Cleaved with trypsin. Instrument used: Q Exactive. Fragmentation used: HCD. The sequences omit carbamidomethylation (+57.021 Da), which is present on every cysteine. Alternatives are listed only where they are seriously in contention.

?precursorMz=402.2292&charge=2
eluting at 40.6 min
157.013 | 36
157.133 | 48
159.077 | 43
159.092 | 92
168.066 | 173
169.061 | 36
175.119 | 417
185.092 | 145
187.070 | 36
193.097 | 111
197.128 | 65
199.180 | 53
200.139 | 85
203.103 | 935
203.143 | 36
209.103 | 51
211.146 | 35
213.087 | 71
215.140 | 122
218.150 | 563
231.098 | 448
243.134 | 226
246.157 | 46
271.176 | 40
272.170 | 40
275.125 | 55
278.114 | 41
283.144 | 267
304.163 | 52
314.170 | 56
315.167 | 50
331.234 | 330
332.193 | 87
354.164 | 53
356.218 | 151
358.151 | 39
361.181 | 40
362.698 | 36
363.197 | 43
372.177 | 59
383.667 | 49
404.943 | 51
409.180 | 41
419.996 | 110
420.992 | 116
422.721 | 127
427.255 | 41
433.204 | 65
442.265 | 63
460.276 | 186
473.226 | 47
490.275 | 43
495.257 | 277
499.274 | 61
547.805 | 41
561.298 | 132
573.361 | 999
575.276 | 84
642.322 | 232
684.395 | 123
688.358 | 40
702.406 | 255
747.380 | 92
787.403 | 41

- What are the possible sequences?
  TELELAK (0.99)

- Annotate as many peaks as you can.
  200.139 = y2-H2O, 203.103 = a2, 213.087 = b2-H2O, 215.140 = internal EL-CO, 218.150 = y2, 231.098 = b2, 243.134 = internal EL, 314.170 = internal ELA, 331.234 = y3, 354.164 = internal ELE-H2O, 356.218 = internal LEL, 372.177 = internal ELE, 427.255 = internal LELA, 442.265 = y4-H2O, 460.276 = y4, 473.226 = b4, 573.361 = y5, 684.395 = y6-H2O, 702.406 = y6

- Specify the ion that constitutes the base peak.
  m/z 573.361 is identified as y5, representing the last 5 residues (LELAK), charge 1+.